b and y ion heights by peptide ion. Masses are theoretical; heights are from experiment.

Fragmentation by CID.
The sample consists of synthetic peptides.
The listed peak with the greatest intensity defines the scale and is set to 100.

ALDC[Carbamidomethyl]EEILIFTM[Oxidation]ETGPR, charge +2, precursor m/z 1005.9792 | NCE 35
{329.193, 10%} [y(3)],{430.241, 5%} [y(4)],{460.186, 1%} [b(4)],{534.263, 1%} [y(9)++],{559.283, 8%} [y(5)]
{589.229, 1%} [b(5)],{647.347, 1%} [y(11)++],{706.319, 15%} [y(6)],{711.869, 1%} [y(12)++],{718.271, 10%} [b(6)]
{776.390, 1%} [y(13)++],{807.367, 37%} [y(7)],{831.355, 25%} [b(7)],{856.405, 1%} [y(14)++],{944.439, 46%} [b(8)]
{954.435, 100%} [y(8)],{970.461, 1%} [y(16)++],{1057.523, 49%} [b(9)],{1067.519, 46%} [y(9)],{1180.603, 38%} [y(10)]
{1204.592, 23%} [b(10)],{1293.687, 8%} [y(11)],{1305.640, 10%} [b(11)],{1422.730, 5%} [y(12)],{1452.675, 5%} [b(12)]
{1551.772, 2%} [y(13)],{1581.718, 4%} [b(13)],{1682.765, 16%} [b(14)],{1739.787, 5%} [b(15)],{1826.830, 1%} [y(15)]
{1836.839, 1%} [b(16)]

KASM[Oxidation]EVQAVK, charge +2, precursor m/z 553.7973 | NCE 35
{200.139, 1%} [b(2)],{246.181, 2%} [y(2)],{287.171, 1%} [b(3)],{317.218, 9%} [y(3)],{395.692, 7%} [b(7)++]
{431.210, 7%} [b(8)++],{445.277, 6%} [y(4)],{454.231, 15%} [y(8)++],{489.750, 3%} [y(9)++],{544.345, 100%} [y(5)]
{563.249, 5%} [b(5)],{662.318, 7%} [b(6)],{673.388, 9%} [y(6)],{790.376, 6%} [b(7)],{820.423, 2%} [y(7)]
{861.413, 18%} [b(8)],{907.455, 40%} [y(8)],{960.482, 28%} [b(9)],{978.492, 23%} [y(9)]

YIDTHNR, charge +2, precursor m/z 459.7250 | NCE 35
{175.119, 16%} [y(1)],{264.138, 3%} [y(4)++],{277.155, 21%} [b(2)],{289.162, 14%} [y(2)],{321.651, 23%} [y(5)++]
{372.669, 10%} [b(6)++],{378.193, 21%} [y(6)++],{392.182, 16%} [b(3)],{426.221, 17%} [y(3)],{493.229, 3%} [b(4)]
{527.268, 21%} [y(4)],{630.288, 3%} [b(5)],{642.295, 100%} [y(5)],{744.331, 5%} [b(6)],{755.379, 5%} [y(6)]

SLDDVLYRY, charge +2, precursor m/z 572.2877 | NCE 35
{182.081, 18%} [y(1)],{201.123, 15%} [b(2)],{316.150, 8%} [b(3)],{338.182, 36%} [y(2)],{357.203, 1%} [y(5)++]
{431.177, 11%} [b(4)],{481.751, 71%} [b(8)++],{501.246, 78%} [y(3)],{528.772, 2%} [y(8)++],{530.246, 42%} [b(5)]
{614.330, 100%} [y(4)],{643.330, 38%} [b(6)],{713.398, 13%} [y(5)],{806.393, 17%} [b(7)],{828.425, 15%} [y(6)]
{943.452, 58%} [y(7)],{962.494, 69%} [b(8)]

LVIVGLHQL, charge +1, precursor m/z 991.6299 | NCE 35
{326.244, 1%} [b(3)],{397.219, 28%} [y(3)],{482.334, 5%} [b(5)],{510.303, 3%} [y(4)],{567.325, 21%} [y(5)]
{595.418, 8%} [b(6)],{666.393, 26%} [y(6)],{732.477, 62%} [b(7)],{779.477, 19%} [y(7)],{860.535, 100%} [b(8)]
{878.546, 26%} [y(8)]

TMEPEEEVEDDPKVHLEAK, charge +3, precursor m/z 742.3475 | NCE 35
{218.150, 1%} [y(2)],{233.095, 3%} [b(2)],{299.171, 1%} [y(5)++],{362.138, 7%} [b(3)],{459.191, 1%} [b(4)]
{460.277, 1%} [y(4)],{461.279, 5%} [y(8)++],{518.793, 1%} [y(9)++],{576.306, 1%} [y(10)++],{588.233, 1%} [b(5)]
{597.336, 1%} [y(5)],{640.828, 1%} [y(11)++],{690.362, 3%} [y(12)++],{696.404, 1%} [y(6)],{717.276, 1%} [b(6)]
{754.883, 2%} [y(13)++],{765.319, 1%} [b(13)++],{814.853, 1%} [b(14)++],{819.404, 2%} [y(14)++],{846.319, 1%} [b(7)]
{883.926, 2%} [y(15)++],{921.552, 3%} [y(8)],{932.452, 100%} [y(16)++],{939.925, 1%} [b(16)++],{945.387, 1%} [b(8)]
{996.973, 65%} [y(17)++],{1004.446, 2%} [b(17)++],{1036.579, 1%} [y(9)],{1039.965, 1%} [b(18)++],{1074.430, 1%} [b(9)]
{1151.605, 1%} [y(10)],{1189.457, 1%} [b(10)],{1280.648, 1%} [y(11)],{1304.484, 1%} [b(11)]

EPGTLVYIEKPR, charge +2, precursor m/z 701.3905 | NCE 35
{227.103, 2%} [b(2)],{272.172, 20%} [y(2)],{284.124, 1%} [b(3)],{385.172, 4%} [b(4)],{400.267, 43%} [y(3)]
{403.232, 2%} [y(6)++],{452.766, 2%} [y(7)++],{498.256, 11%} [b(5)],{509.308, 7%} [y(8)++],{529.309, 30%} [y(4)]
{559.832, 6%} [y(9)++],{588.343, 24%} [y(10)++],{597.324, 15%} [b(6)],{614.335, 3%} [b(11)++],{636.869, 93%} [y(11)++]
{642.393, 35%} [y(5)],{760.388, 6%} [b(7)],{805.457, 100%} [y(6)],{873.472, 11%} [b(8)],{904.525, 69%} [y(7)]
{1002.514, 13%} [b(9)],{1017.609, 25%} [y(8)],{1118.657, 1%} [y(9)],{1130.609, 6%} [b(10)],{1175.678, 3%} [y(10)]
{1227.662, 1%} [b(11)],{1272.731, 1%} [y(11)]

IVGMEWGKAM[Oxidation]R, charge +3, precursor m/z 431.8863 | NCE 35
{175.119, 1%} [y(1)],{197.099, 1%} [y(3)++],{213.160, 14%} [b(2)],{261.147, 1%} [y(4)++],{270.181, 1%} [b(3)]
{289.658, 1%} [y(5)++],{322.154, 1%} [y(2)],{382.697, 2%} [y(6)++],{393.191, 1%} [y(3)],{401.222, 1%} [b(4)]
{447.219, 1%} [y(7)++],{451.234, 1%} [b(8)++],{486.752, 1%} [b(9)++],{512.739, 1%} [y(8)++],{521.286, 1%} [y(4)]
{530.264, 1%} [b(5)],{541.250, 100%} [y(9)++],{560.270, 1%} [b(10)++],{578.308, 1%} [y(5)],{590.784, 11%} [y(10)++]
{716.344, 1%} [b(6)],{764.387, 1%} [y(6)],{893.430, 1%} [y(7)],{901.460, 1%} [b(8)]

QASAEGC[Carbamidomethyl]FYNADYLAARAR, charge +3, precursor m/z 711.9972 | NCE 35
{200.103, 1%} [b(2)],{237.151, 1%} [y(4)++],{246.156, 1%} [y(2)],{272.669, 1%} [y(5)++],{287.135, 1%} [b(3)]
{329.211, 1%} [y(6)++],{358.172, 1%} [b(4)],{402.257, 1%} [y(3)],{410.743, 16%} [y(7)++],{468.257, 1%} [y(8)++]
{473.294, 1%} [y(4)],{487.215, 1%} [b(5)],{503.775, 2%} [y(9)++],{544.236, 3%} [b(6)],{544.331, 3%} [y(5)]
{560.797, 6%} [y(10)++],{642.328, 6%} [y(11)++],{657.415, 1%} [y(6)],{704.267, 1%} [b(7)],{795.878, 12%} [y(13)++]
{820.479, 2%} [y(7)],{824.388, 100%} [y(14)++],{888.910, 30%} [y(15)++],{935.506, 2%} [y(8)],{1003.463, 2%} [y(18)++]
{1006.543, 1%} [y(9)],{1120.586, 1%} [y(10)],{1199.479, 1%} [b(11)],{1314.505, 1%} [b(12)]